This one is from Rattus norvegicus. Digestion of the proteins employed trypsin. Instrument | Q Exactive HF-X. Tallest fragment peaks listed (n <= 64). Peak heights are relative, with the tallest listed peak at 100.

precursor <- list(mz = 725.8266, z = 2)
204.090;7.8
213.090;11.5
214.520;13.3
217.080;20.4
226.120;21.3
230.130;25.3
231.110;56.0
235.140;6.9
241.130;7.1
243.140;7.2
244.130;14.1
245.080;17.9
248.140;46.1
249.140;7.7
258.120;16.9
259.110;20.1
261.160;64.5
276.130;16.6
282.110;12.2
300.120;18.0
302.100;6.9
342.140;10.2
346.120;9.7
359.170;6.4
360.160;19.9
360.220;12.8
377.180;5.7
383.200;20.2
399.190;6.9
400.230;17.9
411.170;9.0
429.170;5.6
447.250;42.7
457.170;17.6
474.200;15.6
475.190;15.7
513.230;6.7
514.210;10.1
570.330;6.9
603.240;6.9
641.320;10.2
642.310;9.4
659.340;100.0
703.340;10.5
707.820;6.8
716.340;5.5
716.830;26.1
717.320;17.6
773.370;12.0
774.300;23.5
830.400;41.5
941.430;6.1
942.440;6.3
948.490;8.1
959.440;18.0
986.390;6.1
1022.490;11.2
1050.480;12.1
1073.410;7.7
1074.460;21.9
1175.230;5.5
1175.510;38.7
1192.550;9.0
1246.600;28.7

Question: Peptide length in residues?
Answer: Residue count: 13.

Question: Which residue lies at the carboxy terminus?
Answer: K (lysine).

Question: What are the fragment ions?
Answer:
ion	m/z
y2 +NK	261.160
y3 +V	360.220
y4 +S	447.250
y6 +PD	659.340
y7 +N	773.370
y8 +G	830.400
y9 +E	959.440
y10 +D	1074.460
y11 +T	1175.510
b2 +QF	276.130
b3 +T	377.180
y2-NH3	244.130
y6-H2O	641.320
y6-NH3	642.310
y9-H2O	941.430
b2-H2O	258.120
b2-NH3	259.110
b3-H2O	359.170
b3-NH3	360.160
b4-H2O	474.200
b4-NH3	475.190
b5-H2O	603.240
b7-H2O	774.300
b9-H2O	986.390
b10-H2O	1073.410
a2	248.140
precursor-H2O++	716.830
precursor-NH3++	717.320
int(TD)	217.080
int(TDE)	346.120
int(PDSVN)	513.230
y9-H2O M+1	942.440

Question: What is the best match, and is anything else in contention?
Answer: QFTDEGNPDSVNK
Probability: 0.99